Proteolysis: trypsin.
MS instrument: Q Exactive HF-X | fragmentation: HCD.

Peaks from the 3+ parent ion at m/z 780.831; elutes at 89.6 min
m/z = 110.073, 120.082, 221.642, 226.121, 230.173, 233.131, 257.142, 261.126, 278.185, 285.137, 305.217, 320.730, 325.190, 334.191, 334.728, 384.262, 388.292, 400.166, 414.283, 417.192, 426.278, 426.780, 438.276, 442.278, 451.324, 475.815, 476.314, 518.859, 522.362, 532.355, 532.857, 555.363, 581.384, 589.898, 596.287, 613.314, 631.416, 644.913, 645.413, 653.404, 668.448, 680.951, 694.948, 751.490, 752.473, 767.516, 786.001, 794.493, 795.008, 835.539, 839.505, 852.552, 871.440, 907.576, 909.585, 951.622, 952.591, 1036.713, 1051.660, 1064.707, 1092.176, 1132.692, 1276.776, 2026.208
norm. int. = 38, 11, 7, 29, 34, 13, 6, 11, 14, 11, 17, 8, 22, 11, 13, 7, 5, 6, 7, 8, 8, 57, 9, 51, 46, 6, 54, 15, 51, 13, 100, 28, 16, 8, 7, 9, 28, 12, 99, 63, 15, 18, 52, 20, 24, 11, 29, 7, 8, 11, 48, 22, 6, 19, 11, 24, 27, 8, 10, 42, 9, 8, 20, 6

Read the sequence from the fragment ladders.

Charge 3+ and m/z 780.831 put the neutral mass of the precursor at 2339.471 Da.

y ladder from the C-terminus, baseline water + proton = 19.018:
y1 451.324: +432.306 = K(+304.21)
y2 522.362: +71.038 = A
y3 653.404: +131.042 = M
y4 752.473: +99.069 = V
y5 839.505: +87.032 = S
y6 952.591: +113.086 = L/I
y7 1051.660: +99.069 = V
y9 1276.776: +225.116 = maybe P + Q; order not shown
MH+ - last y ion: 1063.70 = a gap, not read here

b-ion ladder, read starting at the N-terminus, from a single proton (1.007):
b2 852.552: +851.545 = maybe D + K(+304.21), after taking off the terminal +304.21; order not shown
b3 951.622: +99.070 = V
b4 1064.707: +113.085 = L/I

So far the sequence reads (851.545 Da)VL(225.116 Da)VLSVMAK(+304.21), with masses in place of the unread parts. Each L may be isoleucine.

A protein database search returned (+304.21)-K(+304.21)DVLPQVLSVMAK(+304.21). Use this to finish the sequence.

- (+304.21)-K(+304.21)D: calculated 851.536, observed 851.545
- PQ: calculated 225.111, observed 225.116
The peptide's calculated mass is 2339.443 Da.

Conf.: 99%
What each peak is: 226.12 PQ internal, 305.22 cleaved tag, 325.19 PQV internal, 426.78 b2++, 438.28 VLPQ internal, 451.32 y1+, 476.31 b3++, 522.36 y2+, 532.86 b4++, 581.38 b5++, 645.41 b6++, 653.40 y3+, 694.95 b7++, 751.49 b8++, 752.47 y4+, 786.00 b9-H2O++, 795.01 b9++, 835.54 b10-H2O++, 839.51 y5+, 852.55 b2+, 951.62 b3+, 952.59 y6+, 1036.71 a4+, 1051.66 y7+, 1064.71 b4+, 1276.78 y9+